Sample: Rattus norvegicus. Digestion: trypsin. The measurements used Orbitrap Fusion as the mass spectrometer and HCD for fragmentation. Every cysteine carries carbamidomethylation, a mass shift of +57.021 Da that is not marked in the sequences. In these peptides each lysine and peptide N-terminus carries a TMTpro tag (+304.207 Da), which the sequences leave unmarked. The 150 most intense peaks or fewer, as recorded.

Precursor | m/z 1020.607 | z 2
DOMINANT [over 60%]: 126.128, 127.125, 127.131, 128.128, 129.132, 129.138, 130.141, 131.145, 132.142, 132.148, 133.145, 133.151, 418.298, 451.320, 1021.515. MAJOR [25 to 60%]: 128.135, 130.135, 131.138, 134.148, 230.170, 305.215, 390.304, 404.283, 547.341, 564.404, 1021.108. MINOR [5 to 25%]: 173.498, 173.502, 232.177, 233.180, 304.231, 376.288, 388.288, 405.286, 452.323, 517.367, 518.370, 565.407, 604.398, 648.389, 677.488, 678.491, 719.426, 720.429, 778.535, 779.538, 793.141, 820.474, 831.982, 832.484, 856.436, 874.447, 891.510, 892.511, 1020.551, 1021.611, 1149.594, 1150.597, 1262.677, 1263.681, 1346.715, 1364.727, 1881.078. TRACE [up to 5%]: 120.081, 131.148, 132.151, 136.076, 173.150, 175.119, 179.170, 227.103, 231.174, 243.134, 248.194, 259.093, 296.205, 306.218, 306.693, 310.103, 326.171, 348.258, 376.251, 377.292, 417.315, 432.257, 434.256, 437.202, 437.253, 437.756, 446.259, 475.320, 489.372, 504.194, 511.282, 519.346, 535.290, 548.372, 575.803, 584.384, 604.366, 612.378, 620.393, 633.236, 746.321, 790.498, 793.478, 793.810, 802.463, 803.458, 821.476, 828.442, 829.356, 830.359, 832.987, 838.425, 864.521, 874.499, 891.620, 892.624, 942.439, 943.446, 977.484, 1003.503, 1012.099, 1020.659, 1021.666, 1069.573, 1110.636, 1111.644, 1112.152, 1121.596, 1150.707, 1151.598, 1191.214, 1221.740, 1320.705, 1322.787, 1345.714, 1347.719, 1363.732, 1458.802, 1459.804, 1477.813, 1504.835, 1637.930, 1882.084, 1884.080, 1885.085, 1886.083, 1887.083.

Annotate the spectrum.
126.128 → reporter
127.125 → reporter
127.131 → reporter
128.128 → reporter
128.135 → reporter
129.132 → reporter
129.138 → reporter
130.135 → reporter
130.141 → reporter
131.138 → reporter
131.145 → reporter
131.148 → reporter
132.142 → reporter
132.148 → reporter
132.151 → reporter
133.145 → reporter
133.151 → reporter
134.148 → reporter
305.215 → cleaved tag
306.218 → cleaved tag iso1
376.288 → a1
377.292 → a1 iso1
404.283 → b1
405.286 → b1 iso1
451.320 → y1
452.323 → y1 iso1
489.372 → a2
517.367 → b2
518.370 → b2 iso1
564.404 → y2
565.407 → y2 iso1
604.398 → b3
677.488 → y3
678.491 → y3 iso1
719.426 → b4
720.429 → b4 iso1
778.535 → y4
802.463 → b5-H2O
820.474 → b5
821.476 → b5 iso1
891.510 → b6
891.620 → y5
892.511 → b6 iso1
892.624 → y5 iso1
1012.099 → p-NH3^2
1121.596 → a8
1149.594 → b8
1150.597 → b8 iso1
1151.598 → b8 iso2
1262.677 → b9
1345.714 → b10-H2O
1346.715 → b10-H2O iso1
1347.719 → b10-H2O iso2
1363.732 → b10
1458.802 → b11-H2O

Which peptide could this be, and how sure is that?
- VISDTAEELTLIK - 99%